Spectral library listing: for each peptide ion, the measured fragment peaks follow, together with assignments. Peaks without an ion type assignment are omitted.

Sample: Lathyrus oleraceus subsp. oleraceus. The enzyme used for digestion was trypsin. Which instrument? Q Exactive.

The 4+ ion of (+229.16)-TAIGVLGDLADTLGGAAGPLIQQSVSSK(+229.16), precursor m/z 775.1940
155.081 (rel. 97)(internal GP) 183.149 (rel. 106)(internal PL-CO) 186.087 (rel. 31)(internal GGA) 199.071 (rel. 45)(internal DT-H2O)
211.144 (rel. 132)(internal PL) 217.082 (rel. 75)(internal DT) 226.119 (rel. 61)(internal AGP) 230.170 (rel. 218)(tag ion)
242.150 (rel. 45)(internal IQ) 257.124 (rel. 57)(internal QQ) 268.166 (rel. 138)(internal GPL) 270.109 (rel. 46)(internal ADT-H2O)
286.139 (rel. 237)(internal LGD) 288.119 (rel. 34)(internal ADT) 300.155 (rel. 32)(internal DLA) 331.217 (rel. 49)(b1)
339.202 (rel. 57)(internal AGPL) 376.276 (rel. 180)(y1) 402.255 (rel. 167)(b2) 452.286 (rel. 45)(internal PLIQ)
463.308 (rel. 233)(y2) 515.339 (rel. 183)(b3) 550.340 (rel. 615)(y3) 572.360 (rel. 416)(b4)
643.435 (rel. 123)(a5) 649.408 (rel. 192)(y4) 671.429 (rel. 949)(b5) 736.440 (rel. 337)(y5)
784.513 (rel. 395)(b6) 841.535 (rel. 141)(b7) 847.472 (rel. 70)(y6-NH3) 864.500 (rel. 163)(y6)
956.562 (rel. 999)(b8) 974.550 (rel. 36)(y7-H2O) 975.533 (rel. 114)(y7-NH3) 992.559 (rel. 209)(y7)
1069.647 (rel. 252)(b9) 1105.636 (rel. 40)(y8) 1140.683 (rel. 133)(b10) 1255.712 (rel. 48)(b11)
1338.745 (rel. 71)(b12-H2O) 1356.757 (rel. 78)(b12)
Probability: 99%